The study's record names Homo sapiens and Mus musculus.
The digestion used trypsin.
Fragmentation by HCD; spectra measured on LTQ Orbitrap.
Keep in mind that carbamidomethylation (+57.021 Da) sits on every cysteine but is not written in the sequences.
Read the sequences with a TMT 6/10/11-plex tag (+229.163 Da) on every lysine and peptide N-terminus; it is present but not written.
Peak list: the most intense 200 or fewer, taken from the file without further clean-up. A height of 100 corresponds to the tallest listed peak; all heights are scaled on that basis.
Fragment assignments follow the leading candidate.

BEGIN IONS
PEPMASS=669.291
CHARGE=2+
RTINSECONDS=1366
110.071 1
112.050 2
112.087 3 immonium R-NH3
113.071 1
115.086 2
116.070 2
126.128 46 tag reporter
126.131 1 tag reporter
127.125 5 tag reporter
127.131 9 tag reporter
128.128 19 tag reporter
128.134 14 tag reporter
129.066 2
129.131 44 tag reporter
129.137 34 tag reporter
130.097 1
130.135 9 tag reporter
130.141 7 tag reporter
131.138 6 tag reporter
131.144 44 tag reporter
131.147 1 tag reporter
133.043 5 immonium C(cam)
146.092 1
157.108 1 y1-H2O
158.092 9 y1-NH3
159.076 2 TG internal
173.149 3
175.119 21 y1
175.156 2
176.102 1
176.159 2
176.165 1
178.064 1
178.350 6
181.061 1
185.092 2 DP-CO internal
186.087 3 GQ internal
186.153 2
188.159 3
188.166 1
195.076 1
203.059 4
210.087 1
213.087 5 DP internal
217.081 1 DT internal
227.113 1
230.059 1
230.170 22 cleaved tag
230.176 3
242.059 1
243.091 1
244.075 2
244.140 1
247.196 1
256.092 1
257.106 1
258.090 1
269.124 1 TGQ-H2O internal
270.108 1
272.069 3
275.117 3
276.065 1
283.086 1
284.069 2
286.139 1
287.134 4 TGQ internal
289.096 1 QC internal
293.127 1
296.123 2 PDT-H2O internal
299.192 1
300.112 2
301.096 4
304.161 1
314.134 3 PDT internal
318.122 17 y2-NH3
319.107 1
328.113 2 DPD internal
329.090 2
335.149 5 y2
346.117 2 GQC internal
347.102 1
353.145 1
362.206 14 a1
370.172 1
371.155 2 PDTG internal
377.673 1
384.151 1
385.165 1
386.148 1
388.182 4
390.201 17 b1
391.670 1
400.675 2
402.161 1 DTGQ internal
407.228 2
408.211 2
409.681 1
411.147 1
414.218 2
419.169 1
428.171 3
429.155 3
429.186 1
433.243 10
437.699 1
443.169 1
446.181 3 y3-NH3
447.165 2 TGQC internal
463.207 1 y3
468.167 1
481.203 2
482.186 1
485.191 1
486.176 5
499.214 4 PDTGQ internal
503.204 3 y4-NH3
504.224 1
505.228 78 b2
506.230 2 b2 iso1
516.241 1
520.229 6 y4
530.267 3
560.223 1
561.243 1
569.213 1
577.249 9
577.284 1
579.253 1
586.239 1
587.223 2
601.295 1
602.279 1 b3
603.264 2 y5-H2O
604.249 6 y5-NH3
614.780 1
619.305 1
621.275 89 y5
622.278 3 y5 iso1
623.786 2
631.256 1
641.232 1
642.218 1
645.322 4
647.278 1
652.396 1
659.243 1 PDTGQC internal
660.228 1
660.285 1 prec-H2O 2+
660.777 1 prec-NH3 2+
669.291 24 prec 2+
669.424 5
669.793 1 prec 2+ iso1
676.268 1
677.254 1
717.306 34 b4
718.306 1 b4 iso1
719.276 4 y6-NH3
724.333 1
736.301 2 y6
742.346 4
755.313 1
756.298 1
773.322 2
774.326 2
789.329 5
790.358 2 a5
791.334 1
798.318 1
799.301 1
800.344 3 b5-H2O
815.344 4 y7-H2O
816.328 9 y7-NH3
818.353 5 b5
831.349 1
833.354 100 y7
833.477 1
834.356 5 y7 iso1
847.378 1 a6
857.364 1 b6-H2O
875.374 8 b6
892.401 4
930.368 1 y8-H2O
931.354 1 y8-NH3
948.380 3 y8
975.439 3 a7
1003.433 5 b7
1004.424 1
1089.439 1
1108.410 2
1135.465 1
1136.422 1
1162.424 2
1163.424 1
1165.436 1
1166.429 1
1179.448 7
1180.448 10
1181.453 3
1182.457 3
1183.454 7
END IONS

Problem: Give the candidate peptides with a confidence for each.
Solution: CDPDTGQCR
Conf.: 99%

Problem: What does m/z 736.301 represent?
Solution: The signal at m/z 736.301 corresponds to y6, namely the last 6 residues (DTGQCR), charge 1+.

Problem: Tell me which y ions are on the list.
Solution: y1, y2, y3, y4, y5, y6, y7 and y8.